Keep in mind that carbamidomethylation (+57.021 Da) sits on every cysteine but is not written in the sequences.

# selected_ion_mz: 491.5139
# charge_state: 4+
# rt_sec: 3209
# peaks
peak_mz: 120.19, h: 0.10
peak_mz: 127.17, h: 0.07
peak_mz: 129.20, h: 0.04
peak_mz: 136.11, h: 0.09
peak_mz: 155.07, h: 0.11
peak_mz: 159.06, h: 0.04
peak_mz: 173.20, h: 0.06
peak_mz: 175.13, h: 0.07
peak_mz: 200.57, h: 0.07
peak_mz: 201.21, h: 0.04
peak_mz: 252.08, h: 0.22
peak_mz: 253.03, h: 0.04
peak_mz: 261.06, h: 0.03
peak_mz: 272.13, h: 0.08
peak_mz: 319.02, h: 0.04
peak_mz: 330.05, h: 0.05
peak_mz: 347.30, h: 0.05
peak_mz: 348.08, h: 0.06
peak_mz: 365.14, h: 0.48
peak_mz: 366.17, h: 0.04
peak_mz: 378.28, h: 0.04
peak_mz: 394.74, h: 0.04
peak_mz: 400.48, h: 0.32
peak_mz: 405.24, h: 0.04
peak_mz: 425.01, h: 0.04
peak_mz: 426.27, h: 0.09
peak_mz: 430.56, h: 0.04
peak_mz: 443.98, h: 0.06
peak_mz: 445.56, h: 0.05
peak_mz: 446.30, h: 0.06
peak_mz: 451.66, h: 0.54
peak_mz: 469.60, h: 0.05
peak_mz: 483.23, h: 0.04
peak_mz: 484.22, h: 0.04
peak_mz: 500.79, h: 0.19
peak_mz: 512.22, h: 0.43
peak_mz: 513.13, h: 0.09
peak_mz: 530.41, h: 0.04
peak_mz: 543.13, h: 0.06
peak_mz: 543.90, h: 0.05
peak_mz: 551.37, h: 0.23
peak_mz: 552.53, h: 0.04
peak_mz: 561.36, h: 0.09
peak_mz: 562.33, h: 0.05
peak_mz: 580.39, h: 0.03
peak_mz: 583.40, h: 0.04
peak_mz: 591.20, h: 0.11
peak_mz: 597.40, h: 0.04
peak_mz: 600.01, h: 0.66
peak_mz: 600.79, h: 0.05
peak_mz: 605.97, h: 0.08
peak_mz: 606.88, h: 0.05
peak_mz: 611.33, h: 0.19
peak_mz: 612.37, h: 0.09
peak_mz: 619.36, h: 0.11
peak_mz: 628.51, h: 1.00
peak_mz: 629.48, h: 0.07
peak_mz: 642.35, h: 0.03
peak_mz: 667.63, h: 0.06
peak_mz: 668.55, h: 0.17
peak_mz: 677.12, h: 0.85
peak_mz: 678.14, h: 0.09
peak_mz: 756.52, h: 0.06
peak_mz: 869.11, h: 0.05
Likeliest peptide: NHLFVPGPTNIPDRVMR
Chance of being right: 99%
Other candidates: none
Modified residues: none; Monoisotopic mass: 1962.0258 Da; Error: +0.4 ppm; Matched intensity: 69%; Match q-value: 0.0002; From protein: Serine--glyoxylate aminotransferase (KEC54_10185, A0AAX3WMZ9); Precursor neutral mass: 1962.026 Da; Residues whose order the peaks leave open: N1-H2, N10-D13, V15-M16
Peak annotations:
F immonium	120.19
y(1)	175.13
b(2)	252.08
b(3)	365.14
b(3) M+1	366.17
y(10) 3+	400.48
y(3)	405.24
y(12) 3+	451.66
y(8) 2+	500.79
b(4)	512.22
b(4) M+1	513.13
y(9) 2+	551.37
y(4)	561.36
y(10) 2+	600.01
b(5)	611.33
b(5) M+1	612.37
y(11)-H2O 2+	619.36
y(11) 2+	628.51
y(12) 2+	677.12

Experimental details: The biological source of the sample is Methylorubrum extorquens PA1. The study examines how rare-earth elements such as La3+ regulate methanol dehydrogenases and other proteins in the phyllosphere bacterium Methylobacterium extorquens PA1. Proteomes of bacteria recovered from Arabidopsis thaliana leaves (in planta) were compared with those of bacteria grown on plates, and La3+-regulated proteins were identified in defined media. Conditions of this sample: strain: PA1; material: bacterial cells. Proteolysis was carried out with trypsin. Precursors were fragmented using HCD; instrument: Orbitrap Fusion. Fragment m/z values are accurate only to about 0.5.